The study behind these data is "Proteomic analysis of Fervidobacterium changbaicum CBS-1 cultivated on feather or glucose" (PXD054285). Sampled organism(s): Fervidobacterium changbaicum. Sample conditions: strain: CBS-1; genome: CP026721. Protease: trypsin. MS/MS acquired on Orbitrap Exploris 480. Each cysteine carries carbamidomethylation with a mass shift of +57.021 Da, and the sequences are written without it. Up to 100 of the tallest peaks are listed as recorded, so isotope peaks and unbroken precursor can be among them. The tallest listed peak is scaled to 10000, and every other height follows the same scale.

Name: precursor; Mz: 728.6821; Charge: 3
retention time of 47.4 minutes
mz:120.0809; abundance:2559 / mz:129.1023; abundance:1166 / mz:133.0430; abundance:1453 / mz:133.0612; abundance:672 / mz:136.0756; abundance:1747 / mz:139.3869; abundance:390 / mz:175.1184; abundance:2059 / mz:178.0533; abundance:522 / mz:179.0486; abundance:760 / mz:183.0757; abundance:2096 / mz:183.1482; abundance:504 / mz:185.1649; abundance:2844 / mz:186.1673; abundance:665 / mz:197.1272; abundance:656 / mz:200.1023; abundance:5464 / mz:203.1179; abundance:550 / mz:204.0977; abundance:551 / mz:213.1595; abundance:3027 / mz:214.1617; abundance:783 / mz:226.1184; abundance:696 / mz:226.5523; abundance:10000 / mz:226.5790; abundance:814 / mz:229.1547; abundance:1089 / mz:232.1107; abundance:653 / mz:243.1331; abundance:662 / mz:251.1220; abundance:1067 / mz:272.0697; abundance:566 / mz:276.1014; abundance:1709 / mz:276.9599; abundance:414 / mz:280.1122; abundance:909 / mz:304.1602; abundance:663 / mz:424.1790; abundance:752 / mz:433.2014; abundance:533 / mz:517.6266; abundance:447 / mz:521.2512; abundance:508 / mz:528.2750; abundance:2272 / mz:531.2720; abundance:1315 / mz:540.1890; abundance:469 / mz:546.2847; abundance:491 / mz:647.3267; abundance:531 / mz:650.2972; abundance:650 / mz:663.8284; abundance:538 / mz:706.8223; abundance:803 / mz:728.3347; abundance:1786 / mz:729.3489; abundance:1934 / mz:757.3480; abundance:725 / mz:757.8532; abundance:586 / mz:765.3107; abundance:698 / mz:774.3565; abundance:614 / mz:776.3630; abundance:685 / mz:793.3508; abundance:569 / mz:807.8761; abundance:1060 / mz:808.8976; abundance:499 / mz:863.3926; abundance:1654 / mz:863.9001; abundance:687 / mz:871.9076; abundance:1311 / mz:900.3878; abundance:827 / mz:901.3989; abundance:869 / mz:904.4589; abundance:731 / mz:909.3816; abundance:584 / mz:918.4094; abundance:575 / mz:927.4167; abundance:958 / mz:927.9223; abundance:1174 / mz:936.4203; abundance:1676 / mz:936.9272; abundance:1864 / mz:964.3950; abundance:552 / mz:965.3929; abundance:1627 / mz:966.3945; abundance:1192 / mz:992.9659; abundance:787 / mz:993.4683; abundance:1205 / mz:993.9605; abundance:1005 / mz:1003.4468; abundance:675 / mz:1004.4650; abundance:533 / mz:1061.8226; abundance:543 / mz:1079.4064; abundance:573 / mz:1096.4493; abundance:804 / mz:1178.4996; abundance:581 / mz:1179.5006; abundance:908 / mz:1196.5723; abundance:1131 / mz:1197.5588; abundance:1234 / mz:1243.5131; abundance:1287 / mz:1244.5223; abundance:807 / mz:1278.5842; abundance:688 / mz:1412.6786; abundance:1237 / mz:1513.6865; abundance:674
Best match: AQIEQTTSEYEKETLQ[Deamidated]ER
Match probability: 0.99
Runners-up: none
Modified residues: deamidation on Q16; Chemical formula: C91H146N24O38; Matched intensity: 35%; Backbone bonds with an ion: 14 of 17; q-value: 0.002; Protein: Chaperonin GroEL (groL, A0ABX5QTC8); Species: Fervidobacterium changbaicum; Order not shown by the fragments: A1-Q2, S8-E9, Y10-E11
Fragment ions: 200.1023 = b2, 528.2750 = y4-18, 183.0757 = b2-17, 175.1184 = y1, 936.9272 = y15(2+) iso1, 136.0756 = Imm-Y, 936.4203 = y15(2+), 863.3926 = y14-17(2+), 871.9076 = y14(2+), 993.4683 = y16(2+) iso1, 927.9223 = y15-18(2+) iso1, 1196.5723 = y9, 807.8761 = y13(2+), 927.4167 = y15-18(2+), 706.8223 = y11(2+), 992.9659 = y16(2+), 904.4589 = y7, 757.3480 = y12(2+), 863.9001 = y14-17(2+) iso1, 776.3630 = y6, 1513.6865 = y12, 304.1602 = y2, 757.8532 = y12(2+) iso1, 433.2014 = y3, 647.3267 = y5, 546.2847 = y4